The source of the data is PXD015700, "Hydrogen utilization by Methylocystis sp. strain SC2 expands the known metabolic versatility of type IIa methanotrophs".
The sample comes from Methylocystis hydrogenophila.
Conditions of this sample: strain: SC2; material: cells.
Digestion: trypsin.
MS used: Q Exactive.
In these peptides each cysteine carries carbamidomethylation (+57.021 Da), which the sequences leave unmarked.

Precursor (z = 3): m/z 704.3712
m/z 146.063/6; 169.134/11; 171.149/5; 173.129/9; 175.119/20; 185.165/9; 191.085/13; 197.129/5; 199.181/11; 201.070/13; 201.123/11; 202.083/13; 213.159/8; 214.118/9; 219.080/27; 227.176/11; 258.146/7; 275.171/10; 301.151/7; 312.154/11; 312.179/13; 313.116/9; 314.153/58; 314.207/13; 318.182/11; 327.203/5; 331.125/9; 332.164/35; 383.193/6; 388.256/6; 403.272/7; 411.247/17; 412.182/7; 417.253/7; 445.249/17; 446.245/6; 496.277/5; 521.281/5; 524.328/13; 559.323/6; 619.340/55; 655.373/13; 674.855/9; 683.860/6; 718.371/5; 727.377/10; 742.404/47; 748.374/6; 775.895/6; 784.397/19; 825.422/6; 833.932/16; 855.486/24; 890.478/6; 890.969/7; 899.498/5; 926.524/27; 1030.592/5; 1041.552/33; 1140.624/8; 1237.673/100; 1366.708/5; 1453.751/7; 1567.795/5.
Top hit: MSILVNAEP[+15.9949]VDALSMLVHR (99%)
Formula: C91H155N25O28S2 | Monoisotopic mass: 2110.0915 Da | Error: +0.1 ppm | Explained intensity: 62% | Backbone bonds with an ion: 15 of 18 | Source protein: Elongation factor 4 (lepA, A0A9W6GWL2) | Position in protein: 489-507 | Observed mass: 2110.092 Da
Assignments: int SI-CO 173.13; y1 175.12; int LV-CO 185.17; a2 191.09; int IL-CO 199.18; b2-H2O 201.07; int SI 201.12; int LV 213.16; int VN 214.12; b2 219.08; int IL 227.18; y2 312.18; b3-H2O 314.15; int SIL 314.21; int LVN 327.20; b3 332.16; y3 411.25; a4 417.25; b4 445.25; y9++ 521.28; y4 524.33; y5 655.37; y13-H2O++ 718.37; y13++ 727.38; y6 742.40; y14-NH3++ 775.90; y14++ 784.40; y15-NH3++ 825.42; y15++ 833.93; y7 855.49; y16++ 890.48; y8 926.52; y9 1041.55; y10 1140.62; y13 1453.75; y14 1567.80